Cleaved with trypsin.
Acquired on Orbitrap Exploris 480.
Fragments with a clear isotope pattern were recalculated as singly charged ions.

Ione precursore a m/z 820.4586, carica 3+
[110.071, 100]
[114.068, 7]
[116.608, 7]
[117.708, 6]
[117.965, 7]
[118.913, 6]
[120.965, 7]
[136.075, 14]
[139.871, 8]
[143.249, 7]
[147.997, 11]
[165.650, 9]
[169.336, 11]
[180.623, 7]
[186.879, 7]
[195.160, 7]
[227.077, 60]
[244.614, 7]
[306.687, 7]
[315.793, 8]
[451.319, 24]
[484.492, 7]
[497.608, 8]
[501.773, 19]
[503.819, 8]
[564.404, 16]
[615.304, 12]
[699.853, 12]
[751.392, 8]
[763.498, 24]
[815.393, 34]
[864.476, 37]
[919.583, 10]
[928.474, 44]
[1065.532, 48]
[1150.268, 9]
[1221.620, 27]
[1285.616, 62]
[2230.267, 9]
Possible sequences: {"(tmtpro)-M(ox)DTFIHYGIAAGVQALK(tmtpro)": "99%"}
Modifications: a TMTpro tag on the N-terminus, oxidation on M1 and a TMTpro tag on K17; Measured neutral mass: 2458.354 Da; Cleavage: one end was not made by the enzyme
Assignments:
110.071 imm. H
136.075 imm. Y
451.319 y1
564.404 y2
699.853 b9^2
751.392 b4-CH4SO
763.498 y4
815.393 b4
864.476 b5-CH4SO
919.583 y6
928.474 b5
1065.532 b6
1221.620 b8-CH4SO
1285.616 b8